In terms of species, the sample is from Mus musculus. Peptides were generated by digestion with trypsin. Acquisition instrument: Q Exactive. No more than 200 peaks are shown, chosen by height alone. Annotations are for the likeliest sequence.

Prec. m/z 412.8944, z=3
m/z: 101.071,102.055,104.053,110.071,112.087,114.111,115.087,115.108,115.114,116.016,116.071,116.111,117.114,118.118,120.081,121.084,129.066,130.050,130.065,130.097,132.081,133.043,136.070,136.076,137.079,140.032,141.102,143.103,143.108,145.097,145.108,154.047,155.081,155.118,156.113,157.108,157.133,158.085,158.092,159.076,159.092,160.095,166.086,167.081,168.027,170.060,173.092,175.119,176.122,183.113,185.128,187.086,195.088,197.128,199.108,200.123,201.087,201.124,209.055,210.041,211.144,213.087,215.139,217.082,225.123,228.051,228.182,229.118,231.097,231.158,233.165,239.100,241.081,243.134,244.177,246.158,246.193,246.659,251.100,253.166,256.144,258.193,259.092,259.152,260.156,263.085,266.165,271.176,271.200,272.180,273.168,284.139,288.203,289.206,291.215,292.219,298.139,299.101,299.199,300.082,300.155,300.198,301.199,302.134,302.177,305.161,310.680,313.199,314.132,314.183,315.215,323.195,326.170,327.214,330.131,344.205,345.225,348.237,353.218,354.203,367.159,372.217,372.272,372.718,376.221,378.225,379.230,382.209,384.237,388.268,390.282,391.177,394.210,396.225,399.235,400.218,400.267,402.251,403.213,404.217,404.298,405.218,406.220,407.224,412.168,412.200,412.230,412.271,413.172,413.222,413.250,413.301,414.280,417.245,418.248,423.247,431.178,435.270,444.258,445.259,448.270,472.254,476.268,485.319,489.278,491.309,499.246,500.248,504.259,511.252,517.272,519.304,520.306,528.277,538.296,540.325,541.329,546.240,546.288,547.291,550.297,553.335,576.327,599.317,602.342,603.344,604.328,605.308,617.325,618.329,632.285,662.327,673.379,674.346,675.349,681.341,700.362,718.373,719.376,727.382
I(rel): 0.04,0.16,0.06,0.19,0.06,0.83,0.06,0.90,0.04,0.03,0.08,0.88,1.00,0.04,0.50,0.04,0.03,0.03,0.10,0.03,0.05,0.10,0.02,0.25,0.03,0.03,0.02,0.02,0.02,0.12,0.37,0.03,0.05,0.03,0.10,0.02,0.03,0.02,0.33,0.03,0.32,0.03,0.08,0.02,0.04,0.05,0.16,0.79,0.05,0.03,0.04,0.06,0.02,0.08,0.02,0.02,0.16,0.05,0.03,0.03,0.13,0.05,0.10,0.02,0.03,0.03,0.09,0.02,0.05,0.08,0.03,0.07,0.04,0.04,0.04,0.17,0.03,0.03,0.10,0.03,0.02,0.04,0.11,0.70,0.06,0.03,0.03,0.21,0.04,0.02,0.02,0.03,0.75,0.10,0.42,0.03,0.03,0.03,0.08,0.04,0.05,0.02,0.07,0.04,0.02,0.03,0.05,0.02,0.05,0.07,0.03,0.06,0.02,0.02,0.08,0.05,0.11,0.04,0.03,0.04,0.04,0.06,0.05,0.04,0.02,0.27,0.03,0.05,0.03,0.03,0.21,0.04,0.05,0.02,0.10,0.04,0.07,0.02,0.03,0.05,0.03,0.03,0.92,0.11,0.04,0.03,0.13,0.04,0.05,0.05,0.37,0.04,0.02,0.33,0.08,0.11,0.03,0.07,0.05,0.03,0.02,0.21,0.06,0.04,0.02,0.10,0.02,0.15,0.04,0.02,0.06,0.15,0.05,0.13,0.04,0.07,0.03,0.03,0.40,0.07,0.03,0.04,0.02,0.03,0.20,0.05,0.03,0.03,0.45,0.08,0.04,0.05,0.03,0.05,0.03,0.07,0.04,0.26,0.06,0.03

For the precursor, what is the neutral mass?
In daltons, 1235.661, from (m/z − 1.00728) × 3.

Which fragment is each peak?
102.055 imm(E)
112.087 imm(R-NH3)
114.111 reporter ion
115.108 reporter ion
115.114 reporter ion
116.111 reporter ion
117.114 reporter ion
118.118 reporter ion+i
120.081 imm(F)
121.084 imm(F)+i
145.097 int TA-CO
145.108 cleaved tag
155.081 int TA-H2O
157.108 y1-H2O
158.092 y1-NH3
173.092 int TA
175.119 y1
176.122 y1+i
197.128 int IT-H2O
200.123 y3-H2O(2+)
201.087 int AE
215.139 int IT
225.123 int EL-H2O
231.097 int EE-CO
231.158 a1
241.081 int EE-H2O
243.134 int EL
259.092 int EE
259.152 b1
260.156 b1+i
271.176 y2-NH3
272.180 y2-NH3+i
288.203 y2
289.206 y2+i
302.134 int TAE
330.131 int AEE
378.225 a2
379.230 a2+i
399.235 y3-H2O
400.218 y3-NH3
406.220 b2
407.224 b2+i
417.245 y3
418.248 y3+i
431.178 int TAEE
491.309 a3
519.304 b3
520.306 b3+i
528.277 y4-H2O
546.288 y4
547.291 y4+i
599.317 y5-H2O
602.342 b4-H2O
603.344 b4-H2O+i
617.325 y5
618.329 y5+i
673.379 b5-H2O
700.362 y6-H2O
718.373 y6
719.376 y6+i

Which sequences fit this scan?
[+144.1021]-NFITAEELR - almost certain

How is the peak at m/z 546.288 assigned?
What appears at m/z 546.288 is y4, namely the last 4 residues (EELR), charge 1+.

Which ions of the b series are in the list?
b1, b2 and b3.

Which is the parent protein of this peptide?
Alpha-actinin-4 (Actn4, P57780), residues 861 to 869.

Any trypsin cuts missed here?
No site was missed.